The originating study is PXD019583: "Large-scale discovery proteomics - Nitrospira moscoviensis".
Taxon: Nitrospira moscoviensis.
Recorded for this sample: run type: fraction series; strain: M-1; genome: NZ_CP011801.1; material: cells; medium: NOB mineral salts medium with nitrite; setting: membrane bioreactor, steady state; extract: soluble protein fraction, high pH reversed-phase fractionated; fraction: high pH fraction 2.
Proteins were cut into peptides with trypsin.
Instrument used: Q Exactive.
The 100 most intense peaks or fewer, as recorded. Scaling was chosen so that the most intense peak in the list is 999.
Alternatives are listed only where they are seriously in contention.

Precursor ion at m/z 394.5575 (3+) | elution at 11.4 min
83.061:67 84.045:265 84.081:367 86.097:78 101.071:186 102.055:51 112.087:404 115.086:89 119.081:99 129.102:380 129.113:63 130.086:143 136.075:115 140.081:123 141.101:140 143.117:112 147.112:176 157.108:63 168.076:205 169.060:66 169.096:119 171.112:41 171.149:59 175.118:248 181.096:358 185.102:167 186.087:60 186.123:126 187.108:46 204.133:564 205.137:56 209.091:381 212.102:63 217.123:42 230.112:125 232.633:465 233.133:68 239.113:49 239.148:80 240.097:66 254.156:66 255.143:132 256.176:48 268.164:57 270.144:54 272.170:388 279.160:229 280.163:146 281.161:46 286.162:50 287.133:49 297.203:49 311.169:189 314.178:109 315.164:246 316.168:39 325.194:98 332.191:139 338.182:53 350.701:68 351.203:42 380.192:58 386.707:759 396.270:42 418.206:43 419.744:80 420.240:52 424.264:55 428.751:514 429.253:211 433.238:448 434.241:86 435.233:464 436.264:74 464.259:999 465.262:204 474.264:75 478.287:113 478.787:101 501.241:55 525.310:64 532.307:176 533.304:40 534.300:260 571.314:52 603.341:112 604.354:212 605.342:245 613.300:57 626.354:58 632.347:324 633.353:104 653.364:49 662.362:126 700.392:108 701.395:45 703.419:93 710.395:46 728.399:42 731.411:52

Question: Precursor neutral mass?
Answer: Evaluating 3 × (m/z − 1.00728) gives 1180.651 Da.

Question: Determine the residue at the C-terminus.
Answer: Lysine, K.

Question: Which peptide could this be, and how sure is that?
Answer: EPVRPAVTQGK
Confidence: 99%

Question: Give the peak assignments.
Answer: 84.045 imm E-H2O, 84.081 imm K-NH3, 101.071 imm Q, 102.055 a1, 112.087 imm R-NH3, 129.102 y1-H2O, 129.113 imm R, 130.086 y1-NH3, 147.112 y1, 186.123 y2-H2O, 187.108 y2-NH3, 204.133 y2, 205.137 y2 iso1, 209.091 b2-H2O, 217.123 y4 2+, 232.633 b4-H2O 2+, 233.133 b4-H2O 2+ iso1, 268.164 internal-PAV, 281.161 b5-H2O 2+, 287.133 internal-TQG, 314.178 y3-H2O, 315.164 y3-NH3, 316.168 y3-NH3 iso1, 325.194 internal-RPA, 332.191 y3, 350.701 y7 2+, 351.203 y7 2+ iso1, 419.744 y8-H2O 2+, 420.240 y8-NH3 2+, 424.264 internal-VRPA, 428.751 y8 2+, 429.253 y8 2+ iso1, 433.238 y4, 434.241 y4 iso1, 464.259 b4-H2O, 465.262 b4-H2O iso1, 478.287 y9 2+, 478.787 y9 2+ iso1, 532.307 y5, 603.341 y6, 632.347 b6-H2O, 633.353 b6-H2O iso1, 700.392 y7, 701.395 y7 iso1, 731.411 b7-H2O

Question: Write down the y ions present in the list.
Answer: y1, y2, y3, y4, y5, y6, y7, y8 and y9.